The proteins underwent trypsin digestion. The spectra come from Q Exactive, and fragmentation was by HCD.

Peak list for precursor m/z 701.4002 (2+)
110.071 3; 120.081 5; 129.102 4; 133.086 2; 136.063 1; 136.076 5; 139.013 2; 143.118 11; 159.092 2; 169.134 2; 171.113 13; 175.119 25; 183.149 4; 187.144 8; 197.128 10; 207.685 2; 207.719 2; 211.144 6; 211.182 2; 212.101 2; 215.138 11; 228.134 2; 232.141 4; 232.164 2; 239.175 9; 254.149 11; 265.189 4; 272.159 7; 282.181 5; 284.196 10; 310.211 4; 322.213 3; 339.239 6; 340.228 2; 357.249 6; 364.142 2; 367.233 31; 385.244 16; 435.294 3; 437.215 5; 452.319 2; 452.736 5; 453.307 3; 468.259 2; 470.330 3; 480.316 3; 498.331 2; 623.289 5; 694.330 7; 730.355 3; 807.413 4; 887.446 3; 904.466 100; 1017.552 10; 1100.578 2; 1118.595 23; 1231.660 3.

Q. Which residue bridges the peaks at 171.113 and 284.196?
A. The gap comes to 113.083. The residue that fits is leucine or isoleucine (L/I), residue mass 113.084.

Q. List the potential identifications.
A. GLITLPLAWFDR
Chance of being right: 0.99

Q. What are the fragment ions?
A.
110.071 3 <unknown>; 120.081 5 <imm. F>; 129.102 4 <unknown>; 133.086 2 <unknown>; 136.063 1 <unknown>; 136.076 5 <unknown>; 139.013 2 <unknown>; 143.118 11 <a2>; 159.092 2 <imm. W>; 169.134 2 <unknown>; 171.113 13 <b2>; 175.119 25 <y1>; 183.149 4 <internal-LP-CO>; 187.144 8 <internal-IT-CO>; 197.128 10 <internal-IT-H2O>; 207.685 2 <unknown>; 207.719 2 <unknown>; 211.144 6 <internal-LP>; 211.182 2 <unknown>; 212.101 2 <unknown>; 215.138 11 <internal-IT>; 228.134 2 <unknown>; 232.141 4 <unknown>; 232.164 2 <unknown>; 239.175 9 <unknown>; 254.149 11 <unknown>; 265.189 4 <unknown>; 272.159 7 <unknown>; 282.181 5 <internal-PLA>; 284.196 10 <b3>; 310.211 4 <unknown>; 322.213 3 <unknown>; 339.239 6 <unknown>; 340.228 2 <unknown>; 357.249 6 <a4>; 364.142 2 <unknown>; 367.233 31 <b4-H2O>; 385.244 16 <b4>; 435.294 3 <unknown>; 437.215 5 <y3>; 452.319 2 <unknown>; 452.736 5 <y7^2+>; 453.307 3 <unknown>; 468.259 2 <internal-PLAW>; 470.330 3 <a5>; 480.316 3 <b5-H2O>; 498.331 2 <b5>; 623.289 5 <y4>; 694.330 7 <y5>; 730.355 3 <internal-PLAWFD>; 807.413 4 <y6>; 887.446 3 <y7-NH3>; 904.466 100 <y7>; 1017.552 10 <y8>; 1100.578 2 <y9-H2O>; 1118.595 23 <y9>; 1231.660 3 <unknown>.